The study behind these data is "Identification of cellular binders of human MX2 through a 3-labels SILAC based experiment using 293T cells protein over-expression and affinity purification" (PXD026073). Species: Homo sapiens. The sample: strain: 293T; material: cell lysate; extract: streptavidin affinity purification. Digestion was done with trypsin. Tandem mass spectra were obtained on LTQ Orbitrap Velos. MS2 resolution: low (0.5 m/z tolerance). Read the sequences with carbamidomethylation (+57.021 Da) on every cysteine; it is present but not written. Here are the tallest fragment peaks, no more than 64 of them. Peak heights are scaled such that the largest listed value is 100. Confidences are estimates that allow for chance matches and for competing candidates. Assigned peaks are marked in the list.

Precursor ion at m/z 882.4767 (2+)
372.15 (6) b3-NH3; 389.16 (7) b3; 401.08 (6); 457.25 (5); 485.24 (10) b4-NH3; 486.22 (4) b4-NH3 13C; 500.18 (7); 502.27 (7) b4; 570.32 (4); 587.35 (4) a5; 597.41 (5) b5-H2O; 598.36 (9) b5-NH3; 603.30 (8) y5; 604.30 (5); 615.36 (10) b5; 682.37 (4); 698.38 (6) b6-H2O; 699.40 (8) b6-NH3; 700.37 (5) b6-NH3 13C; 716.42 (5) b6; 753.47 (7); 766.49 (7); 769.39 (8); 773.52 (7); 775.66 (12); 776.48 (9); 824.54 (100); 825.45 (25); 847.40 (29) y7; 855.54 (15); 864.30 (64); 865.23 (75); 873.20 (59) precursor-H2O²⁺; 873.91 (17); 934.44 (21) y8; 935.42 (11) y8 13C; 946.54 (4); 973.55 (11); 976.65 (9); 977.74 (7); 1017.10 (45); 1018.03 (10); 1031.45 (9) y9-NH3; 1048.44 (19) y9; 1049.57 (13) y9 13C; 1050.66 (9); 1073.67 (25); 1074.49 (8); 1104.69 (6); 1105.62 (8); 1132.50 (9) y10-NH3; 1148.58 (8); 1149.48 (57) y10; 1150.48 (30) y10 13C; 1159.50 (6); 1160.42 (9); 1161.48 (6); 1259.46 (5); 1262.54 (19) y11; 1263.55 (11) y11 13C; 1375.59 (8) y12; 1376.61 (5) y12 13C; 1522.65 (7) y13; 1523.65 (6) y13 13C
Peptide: QLFLITNSPFSFVDK[Label:13C(6)15N(2)] 99%
Calculated monoisotopic mass: 1762.9385 Da; Mass error: +0.2 ppm; Cleavages seen: 8 of 14; Order not shown by the fragments: Q1-L2, P9-F10, S11-K15